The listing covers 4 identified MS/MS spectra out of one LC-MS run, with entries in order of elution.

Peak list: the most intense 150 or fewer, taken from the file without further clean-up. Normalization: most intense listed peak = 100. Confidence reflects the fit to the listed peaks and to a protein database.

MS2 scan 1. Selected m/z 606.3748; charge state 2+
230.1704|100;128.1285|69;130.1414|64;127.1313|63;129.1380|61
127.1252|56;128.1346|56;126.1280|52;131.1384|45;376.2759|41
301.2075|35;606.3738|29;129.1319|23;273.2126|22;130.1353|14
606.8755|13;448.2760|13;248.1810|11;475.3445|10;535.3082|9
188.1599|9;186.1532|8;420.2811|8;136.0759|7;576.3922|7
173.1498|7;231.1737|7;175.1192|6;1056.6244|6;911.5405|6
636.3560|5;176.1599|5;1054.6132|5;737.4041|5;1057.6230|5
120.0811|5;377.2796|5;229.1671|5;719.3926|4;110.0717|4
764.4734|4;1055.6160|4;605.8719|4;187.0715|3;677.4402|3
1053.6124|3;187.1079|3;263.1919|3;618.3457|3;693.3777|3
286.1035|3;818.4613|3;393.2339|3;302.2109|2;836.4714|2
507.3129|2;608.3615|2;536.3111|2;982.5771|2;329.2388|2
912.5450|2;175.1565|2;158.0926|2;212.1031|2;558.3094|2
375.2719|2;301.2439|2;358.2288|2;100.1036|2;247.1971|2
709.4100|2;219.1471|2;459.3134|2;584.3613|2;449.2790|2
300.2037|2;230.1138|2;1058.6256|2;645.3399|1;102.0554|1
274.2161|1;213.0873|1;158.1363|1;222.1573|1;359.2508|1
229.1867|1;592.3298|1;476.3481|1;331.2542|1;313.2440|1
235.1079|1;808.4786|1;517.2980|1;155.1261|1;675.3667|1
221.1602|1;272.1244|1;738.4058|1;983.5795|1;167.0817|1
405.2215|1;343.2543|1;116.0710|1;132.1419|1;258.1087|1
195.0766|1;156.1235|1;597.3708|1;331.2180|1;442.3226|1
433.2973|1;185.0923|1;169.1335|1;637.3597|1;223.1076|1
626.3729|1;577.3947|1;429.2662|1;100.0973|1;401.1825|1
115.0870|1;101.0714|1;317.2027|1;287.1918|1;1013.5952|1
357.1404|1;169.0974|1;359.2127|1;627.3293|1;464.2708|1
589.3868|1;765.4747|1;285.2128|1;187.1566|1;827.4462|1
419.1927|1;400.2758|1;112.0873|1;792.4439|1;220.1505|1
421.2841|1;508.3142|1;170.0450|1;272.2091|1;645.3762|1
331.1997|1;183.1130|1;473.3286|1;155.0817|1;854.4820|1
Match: [TMT6plex]-AFSTTVK[TMT6plex] 99%
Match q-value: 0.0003
Taxon: Emiliania huxleyi
Order taken from the database: none
Assignments:
120.0811 → Imm-F
126.1280 → reporter
127.1252 → reporter
127.1313 → reporter
128.1285 → reporter
128.1346 → reporter
129.1319 → reporter
129.1380 → reporter
130.1353 → reporter
130.1414 → reporter
131.1384 → reporter
132.1419 → reporter 13C
230.1704 → tag ion
231.1737 → tag ion 13C
235.1079 → internal FS
273.2126 → a1
274.2161 → a1 13C
301.2075 → b1
302.2109 → b1 13C
359.2508 → y1-NH3
376.2759 → y1
377.2796 → y1 13C
420.2811 → a2
421.2841 → a2 13C
448.2760 → b2
449.2790 → b2 13C
475.3445 → y2
476.3481 → y2 13C
507.3129 → a3
508.3142 → a3 13C
517.2980 → b3-H2O
535.3082 → b3
536.3111 → b3 13C
576.3922 → y3
577.3947 → y3 13C
597.3708 → prec-H2O(2+)
606.3738 → prec(2+)
606.8755 → prec(2+) 13C
608.3615 → a4
618.3457 → b4-H2O
636.3560 → b4
637.3597 → b4 13C
677.4402 → y4
709.4100 → a5
719.3926 → b5-H2O
737.4041 → b5
738.4058 → b5 13C
764.4734 → y5
765.4747 → y5 13C
808.4786 → a6
818.4613 → b6-H2O
836.4714 → b6
911.5405 → y6
912.5450 → y6 13C

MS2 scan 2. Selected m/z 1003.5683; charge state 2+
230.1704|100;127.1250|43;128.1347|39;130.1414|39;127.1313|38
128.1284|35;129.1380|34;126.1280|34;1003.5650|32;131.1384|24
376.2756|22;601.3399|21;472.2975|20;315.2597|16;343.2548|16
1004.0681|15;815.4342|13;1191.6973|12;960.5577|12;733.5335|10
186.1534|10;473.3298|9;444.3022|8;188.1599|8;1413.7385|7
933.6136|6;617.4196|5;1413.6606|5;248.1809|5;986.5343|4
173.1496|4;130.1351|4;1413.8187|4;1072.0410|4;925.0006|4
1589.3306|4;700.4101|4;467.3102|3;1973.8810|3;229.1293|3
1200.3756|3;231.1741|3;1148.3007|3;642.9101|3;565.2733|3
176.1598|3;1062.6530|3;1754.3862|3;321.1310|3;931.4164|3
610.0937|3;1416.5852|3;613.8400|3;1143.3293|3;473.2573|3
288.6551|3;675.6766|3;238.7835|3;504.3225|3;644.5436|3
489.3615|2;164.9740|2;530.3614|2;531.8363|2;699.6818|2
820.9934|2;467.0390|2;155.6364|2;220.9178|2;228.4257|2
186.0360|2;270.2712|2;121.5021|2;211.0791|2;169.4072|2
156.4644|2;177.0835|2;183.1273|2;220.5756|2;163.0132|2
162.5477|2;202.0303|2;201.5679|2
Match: [TMT6plex]-IEEVDEEAEK[TMT6plex]K[TMT6plex] 99%
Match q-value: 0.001
Order taken from the database: A8-E9
Assignments:
126.1280 → reporter
127.1250 → reporter
127.1313 → reporter
128.1284 → reporter
128.1347 → reporter
129.1380 → reporter
130.1351 → reporter
130.1414 → reporter
131.1384 → reporter
230.1704 → tag ion
231.1741 → tag ion 13C
315.2597 → a1
343.2548 → b1
376.2756 → y1
444.3022 → a2
472.2975 → b2
531.8363 → y5(2+)
601.3399 → b3
700.4101 → b4
733.5335 → y2
815.4342 → b5
933.6136 → y4
1003.5650 → prec(2+)
1004.0681 → prec(2+) 13C
1062.6530 → y5
1191.6973 → y6

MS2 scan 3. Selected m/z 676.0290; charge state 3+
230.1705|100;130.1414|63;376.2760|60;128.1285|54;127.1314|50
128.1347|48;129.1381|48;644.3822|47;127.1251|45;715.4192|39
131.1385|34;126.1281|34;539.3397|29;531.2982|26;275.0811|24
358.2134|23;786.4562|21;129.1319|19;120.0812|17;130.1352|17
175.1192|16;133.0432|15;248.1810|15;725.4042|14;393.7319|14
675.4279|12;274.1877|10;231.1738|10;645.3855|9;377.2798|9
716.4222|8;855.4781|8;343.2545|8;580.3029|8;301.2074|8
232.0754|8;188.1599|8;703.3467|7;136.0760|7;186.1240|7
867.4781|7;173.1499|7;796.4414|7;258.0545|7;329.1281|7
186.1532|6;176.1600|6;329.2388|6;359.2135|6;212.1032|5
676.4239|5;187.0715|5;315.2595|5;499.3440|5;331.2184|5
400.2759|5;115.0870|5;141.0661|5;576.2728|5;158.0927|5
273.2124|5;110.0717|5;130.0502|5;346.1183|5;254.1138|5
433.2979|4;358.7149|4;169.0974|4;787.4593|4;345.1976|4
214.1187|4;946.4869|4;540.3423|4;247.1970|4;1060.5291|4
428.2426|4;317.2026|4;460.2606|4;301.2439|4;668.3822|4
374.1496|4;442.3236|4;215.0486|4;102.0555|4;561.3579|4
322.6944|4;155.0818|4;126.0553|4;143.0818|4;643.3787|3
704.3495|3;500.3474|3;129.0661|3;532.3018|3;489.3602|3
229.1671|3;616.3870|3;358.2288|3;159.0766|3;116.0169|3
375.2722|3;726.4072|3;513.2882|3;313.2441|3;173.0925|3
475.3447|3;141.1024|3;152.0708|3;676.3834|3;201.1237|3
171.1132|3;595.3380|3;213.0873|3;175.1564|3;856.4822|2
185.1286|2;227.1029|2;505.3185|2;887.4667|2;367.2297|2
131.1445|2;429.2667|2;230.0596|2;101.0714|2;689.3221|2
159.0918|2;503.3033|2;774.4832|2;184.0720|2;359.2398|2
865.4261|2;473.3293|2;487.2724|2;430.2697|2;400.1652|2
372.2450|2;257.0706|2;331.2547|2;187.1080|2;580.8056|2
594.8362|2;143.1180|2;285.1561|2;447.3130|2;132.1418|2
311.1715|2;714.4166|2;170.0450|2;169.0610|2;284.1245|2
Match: [TMT6plex]-ETALAAC[Carbamidomethyl]NVAAGEYK[TMT6plex] 98%
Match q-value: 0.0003
Order taken from the database: E1-T2
Assignments:
102.0555 → Imm-E
126.1281 → reporter
127.1251 → reporter
127.1314 → reporter
128.1285 → reporter
128.1347 → reporter
129.1319 → reporter
129.1381 → reporter
130.1352 → reporter
130.1414 → reporter
131.1385 → reporter
131.1445 → reporter
132.1418 → reporter 13C
133.0432 → Imm-C(cam)
136.0760 → Imm-Y
230.1705 → tag ion
231.1738 → tag ion 13C
285.1561 → internal NVA
331.2184 → a1
346.1183 → internal AC[Carbamidomethyl]N
374.1496 → internal C[Carbamidomethyl]NV
376.2760 → y1
377.2798 → y1 13C
460.2606 → b2
503.3033 → a3
513.2882 → b3-H2O
531.2982 → b3
532.3018 → b3 13C
539.3397 → y2
540.3423 → y2 13C
616.3870 → a4
644.3822 → b4
645.3855 → b4 13C
668.3822 → y3
715.4192 → b5
716.4222 → b5 13C
725.4042 → y4
726.4072 → y4 13C
786.4562 → b6
787.4593 → b6 13C
796.4414 → y5
867.4781 → y6
946.4869 → b7
1060.5291 → b8

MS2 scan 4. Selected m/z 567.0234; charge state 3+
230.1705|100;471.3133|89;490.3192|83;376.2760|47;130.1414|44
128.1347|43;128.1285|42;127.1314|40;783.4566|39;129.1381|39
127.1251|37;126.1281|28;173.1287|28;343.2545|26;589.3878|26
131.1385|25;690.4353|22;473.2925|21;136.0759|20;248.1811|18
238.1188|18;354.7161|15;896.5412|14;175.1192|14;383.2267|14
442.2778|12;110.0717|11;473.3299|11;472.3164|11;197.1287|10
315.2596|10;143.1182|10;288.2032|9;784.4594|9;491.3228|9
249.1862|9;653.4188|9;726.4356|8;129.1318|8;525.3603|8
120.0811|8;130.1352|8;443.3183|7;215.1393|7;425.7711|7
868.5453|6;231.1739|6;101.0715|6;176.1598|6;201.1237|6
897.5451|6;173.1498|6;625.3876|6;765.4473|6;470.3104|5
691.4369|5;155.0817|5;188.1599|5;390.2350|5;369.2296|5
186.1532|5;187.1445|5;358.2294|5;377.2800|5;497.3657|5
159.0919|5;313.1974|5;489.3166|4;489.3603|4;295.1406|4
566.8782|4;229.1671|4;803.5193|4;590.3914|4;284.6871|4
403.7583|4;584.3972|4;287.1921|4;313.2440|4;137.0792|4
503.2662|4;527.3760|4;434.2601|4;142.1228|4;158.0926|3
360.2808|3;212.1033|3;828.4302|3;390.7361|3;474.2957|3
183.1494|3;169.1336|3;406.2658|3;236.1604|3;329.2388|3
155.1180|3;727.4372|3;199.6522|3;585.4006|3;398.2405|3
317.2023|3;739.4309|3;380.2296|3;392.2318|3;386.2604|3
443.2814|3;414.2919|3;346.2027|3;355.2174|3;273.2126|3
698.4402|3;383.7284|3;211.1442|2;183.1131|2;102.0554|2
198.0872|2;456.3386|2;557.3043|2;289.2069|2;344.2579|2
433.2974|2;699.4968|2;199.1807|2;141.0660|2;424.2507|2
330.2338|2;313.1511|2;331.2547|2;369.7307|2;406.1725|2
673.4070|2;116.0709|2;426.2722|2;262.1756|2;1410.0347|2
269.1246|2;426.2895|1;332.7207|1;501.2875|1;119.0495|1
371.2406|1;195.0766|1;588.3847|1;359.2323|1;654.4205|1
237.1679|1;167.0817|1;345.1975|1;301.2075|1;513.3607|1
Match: [TMT6plex]-LQPGTGIITVNK[TMT6plex] 99%
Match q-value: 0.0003
Taxon: Emiliania huxleyi
Order taken from the database: P3-G4
Assignments:
101.0715 → Imm-Q
126.1281 → reporter
127.1251 → reporter
127.1314 → reporter
128.1285 → reporter
128.1347 → reporter
129.1318 → reporter
129.1381 → reporter
130.1352 → reporter
130.1414 → reporter
131.1385 → reporter
155.0817 → internal PG
173.1287 → internal TV-CO
183.1131 → internal TV-H2O
187.1445 → internal IT-CO
197.1287 → internal IT-H2O
201.1237 → internal TV
215.1393 → internal IT
230.1705 → tag ion
231.1739 → tag ion 13C
313.1511 → internal PGTG
315.2596 → a1
343.2545 → b1
344.2579 → b1 13C
376.2760 → y1
377.2800 → y1 13C
443.3183 → a2
471.3133 → b2
472.3164 → b2 13C
473.2925 → y2-NH3
474.2957 → y2-NH3 13C
490.3192 → y2
491.3228 → y2 13C
589.3878 → y3
590.3914 → y3 13C
625.3876 → b4
673.4070 → y4-NH3
690.4353 → y4
691.4369 → y4 13C
698.4402 → a5
726.4356 → b5
727.4372 → b5 13C
765.4473 → b6-H2O
783.4566 → b6
784.4594 → b6 13C
803.5193 → y5
868.5453 → a7
896.5412 → b7
897.5451 → b7 13C

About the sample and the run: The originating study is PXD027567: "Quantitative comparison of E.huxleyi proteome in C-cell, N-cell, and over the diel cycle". The analysed material came from Emiliania huxleyi. Proteolytic enzyme: trypsin. The measurements used Q Exactive HF as the mass spectrometer and HCD for fragmentation.